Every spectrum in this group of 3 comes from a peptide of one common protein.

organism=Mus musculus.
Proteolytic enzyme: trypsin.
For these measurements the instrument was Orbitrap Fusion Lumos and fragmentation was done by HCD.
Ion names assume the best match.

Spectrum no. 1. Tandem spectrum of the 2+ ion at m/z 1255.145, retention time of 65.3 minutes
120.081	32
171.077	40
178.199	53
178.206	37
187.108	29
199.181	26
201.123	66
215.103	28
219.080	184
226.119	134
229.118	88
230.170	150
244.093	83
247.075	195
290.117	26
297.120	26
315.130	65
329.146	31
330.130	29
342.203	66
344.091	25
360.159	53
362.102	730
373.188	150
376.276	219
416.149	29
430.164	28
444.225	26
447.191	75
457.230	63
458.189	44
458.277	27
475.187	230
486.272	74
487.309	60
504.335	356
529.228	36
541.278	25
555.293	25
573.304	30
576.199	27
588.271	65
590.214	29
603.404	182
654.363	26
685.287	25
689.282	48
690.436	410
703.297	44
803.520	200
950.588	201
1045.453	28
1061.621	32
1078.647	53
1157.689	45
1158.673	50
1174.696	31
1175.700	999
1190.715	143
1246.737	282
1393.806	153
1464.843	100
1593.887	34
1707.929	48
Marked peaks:
mz,ion
1175.700,y8
362.102,b3
690.436,y4
504.335,y2
1246.737,y9
475.187,b4
376.276,y1
950.588,y6
803.520,y5
247.075,b2
219.080,a2
603.404,y3
1393.806,y10
373.188,internal-PQF
230.170,tag ion
226.119,internal-PQ
1464.843,y11
229.118,internal-DL
244.093,internal-NE
447.191,a4
486.272,internal-PQFL
342.203,internal-DLI
201.123,internal-LS
588.271,b5
315.130,internal-NEA
457.230,internal-DLID
487.309,y2-NH3
1078.647,y7
360.159,internal-MDL
1158.673,y8-NH3
1707.929,y13
1157.689,y8-H2O
703.297,b6
458.189,internal-DVNE
1593.887,y12
1061.621,y7-NH3
120.081,imm. F
329.146,internal-DVN
573.304,internal-PQFLS
187.108,internal-SV
1045.453,b9
215.103,internal-DV
444.225,internal-FAPQ
297.120,internal-NEA-H2O
344.091,b3-H2O
685.287,b6-H2O
Call: DMDLIDVNEAFAPQFLSVQK[+229.1629] (99%)

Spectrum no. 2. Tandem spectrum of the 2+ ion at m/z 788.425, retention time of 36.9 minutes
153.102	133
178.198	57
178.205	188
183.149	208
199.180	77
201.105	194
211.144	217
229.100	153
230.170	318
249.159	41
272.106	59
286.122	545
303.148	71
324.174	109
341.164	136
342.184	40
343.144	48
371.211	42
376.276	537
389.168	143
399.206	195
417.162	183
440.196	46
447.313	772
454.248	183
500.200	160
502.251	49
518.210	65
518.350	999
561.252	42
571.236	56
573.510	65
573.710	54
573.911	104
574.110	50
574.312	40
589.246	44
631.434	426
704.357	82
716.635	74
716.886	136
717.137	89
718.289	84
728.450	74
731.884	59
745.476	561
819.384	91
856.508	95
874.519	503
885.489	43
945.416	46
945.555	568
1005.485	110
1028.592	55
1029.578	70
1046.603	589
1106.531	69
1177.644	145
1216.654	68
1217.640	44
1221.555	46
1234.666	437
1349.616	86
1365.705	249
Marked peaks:
mz,ion
518.350,y3
447.313,y2
1046.603,y8
945.555,y7
745.476,y5
286.122,internal-PMG
376.276,y1
874.519,y6
1234.666,y10
631.434,y4
230.170,tag ion
1365.705,y11
211.144,b2
183.149,a2
399.206,b4
201.105,internal-PM-CO
417.162,internal-PMGM
229.100,internal-PM
1177.644,y9
324.174,b3-H2O
856.508,y6-H2O
728.450,y5-NH3
1029.578,y8-NH3
1216.654,y10-H2O
518.210,internal-PMGMT
731.884,y12++
1028.592,y8-H2O
945.416,b9
589.246,internal-PMGMTA
1217.640,y10-NH3
371.211,a4
342.184,b3
Call: LPMGMTAENLAAK[+229.1629] (99%)

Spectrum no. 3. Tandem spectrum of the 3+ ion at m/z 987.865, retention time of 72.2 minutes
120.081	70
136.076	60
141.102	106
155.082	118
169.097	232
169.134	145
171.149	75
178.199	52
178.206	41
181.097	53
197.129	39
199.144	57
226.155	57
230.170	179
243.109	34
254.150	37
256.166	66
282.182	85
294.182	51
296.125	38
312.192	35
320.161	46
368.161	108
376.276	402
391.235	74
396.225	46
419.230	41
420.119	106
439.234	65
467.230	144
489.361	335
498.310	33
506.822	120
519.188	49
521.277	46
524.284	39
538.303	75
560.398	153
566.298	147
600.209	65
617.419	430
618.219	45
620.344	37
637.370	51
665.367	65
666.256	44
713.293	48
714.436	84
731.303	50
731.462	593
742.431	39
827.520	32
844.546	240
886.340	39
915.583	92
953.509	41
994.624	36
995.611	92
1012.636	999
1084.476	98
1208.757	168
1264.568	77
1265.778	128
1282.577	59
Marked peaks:
mz,ion
1012.636,y8
731.462,y5
617.419,y4
376.276,y1
489.361,y2
844.546,y6
169.097,internal-PA
230.170,tag ion
1208.757,y10
560.398,y3
566.298,b5
169.134,internal-PV-CO
467.230,internal-VGYF
1265.778,y11
506.822,y8++
155.082,internal-GP
368.161,internal-GYF
141.102,internal-PA-CO
420.119,internal-SGC[+57.0215]D
1084.476,b10
915.583,y7
995.611,y8-NH3
282.182,internal-PAI
714.436,y5-NH3
1264.568,b12-H2O
538.303,a5
171.149,a2
391.235,a4
120.081,imm. F
256.166,b3
665.367,b6
136.076,imm. Y
1282.577,b12
199.144,b2
294.182,internal-PVP
637.370,a6
320.161,internal-VGY
396.225,internal-PAIN
419.230,b4
524.284,internal-PAINGA
197.129,internal-PV
254.150,internal-GPV
312.192,internal-PTI
243.109,internal-NGA
498.310,y8-NH3++
827.520,y6-NH3
Call: VVGYFVSGC[+57.0215]DPTIMGIGPVPAINGALK[+229.1629] (99%)

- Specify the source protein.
  3-ketoacyl-CoA thiolase, mitochondrial (Acaa2, Q8BWT1).

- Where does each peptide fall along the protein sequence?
  LPMGMTAENLAAK (159-171), VVGYFVSGCDPTIMGIGPVPAINGALK (279-305), DMDLIDVNEAFAPQFLSVQK (313-332).

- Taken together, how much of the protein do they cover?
  15%, that is 60 of 397 residues.